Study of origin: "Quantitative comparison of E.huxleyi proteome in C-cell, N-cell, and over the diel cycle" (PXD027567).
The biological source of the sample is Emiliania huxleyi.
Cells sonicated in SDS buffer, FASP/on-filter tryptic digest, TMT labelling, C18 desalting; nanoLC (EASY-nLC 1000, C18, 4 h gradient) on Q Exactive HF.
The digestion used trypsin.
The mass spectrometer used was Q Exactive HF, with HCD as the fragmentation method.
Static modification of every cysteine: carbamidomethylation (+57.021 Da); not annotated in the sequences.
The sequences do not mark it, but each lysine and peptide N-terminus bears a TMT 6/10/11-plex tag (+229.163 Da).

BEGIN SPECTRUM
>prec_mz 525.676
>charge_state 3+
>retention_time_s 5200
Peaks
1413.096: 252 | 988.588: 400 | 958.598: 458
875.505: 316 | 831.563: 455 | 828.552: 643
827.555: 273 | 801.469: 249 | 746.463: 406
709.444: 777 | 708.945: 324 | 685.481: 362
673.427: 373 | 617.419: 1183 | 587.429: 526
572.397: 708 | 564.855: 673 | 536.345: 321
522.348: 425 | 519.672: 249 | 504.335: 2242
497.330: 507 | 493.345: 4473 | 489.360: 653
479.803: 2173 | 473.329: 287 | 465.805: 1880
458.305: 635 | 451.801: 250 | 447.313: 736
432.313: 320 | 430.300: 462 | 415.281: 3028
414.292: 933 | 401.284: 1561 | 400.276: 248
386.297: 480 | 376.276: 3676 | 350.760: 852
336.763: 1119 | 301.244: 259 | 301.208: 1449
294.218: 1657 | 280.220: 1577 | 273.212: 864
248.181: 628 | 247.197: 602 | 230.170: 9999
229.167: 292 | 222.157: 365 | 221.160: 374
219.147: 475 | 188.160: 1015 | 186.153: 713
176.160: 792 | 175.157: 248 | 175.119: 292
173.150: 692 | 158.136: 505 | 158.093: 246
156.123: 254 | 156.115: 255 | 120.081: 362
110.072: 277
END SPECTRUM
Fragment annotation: {"y_1 +K": 376.276, "y_2 +A": 447.313, "y_3 +G": 504.335, "y_4 +L": 617.419, "y_5 +E": 746.463, "y_6 +E": 875.505, "y_7 +L": 988.588, "b_1 +K": 587.429, "b_1(2+)": 294.218, "b_2(2+) +L": 350.760, "b_3(2+) +E": 415.281, "b_4 +E": 958.598, "b_4(2+)": 479.803, "b_5(2+) +L": 536.345, "b_6(2+) +G": 564.855, "p-18(3+)": 519.672, "intact tag": 230.170}
Matches:
1. KLEELGAK, probability 0.99
Modified residues: only the fixed ones; Molecular formula: C63[13C]12H130N13[15N]3O19; Calculated monoisotopic mass: 1574.0012 Da; Explained intensity: 48%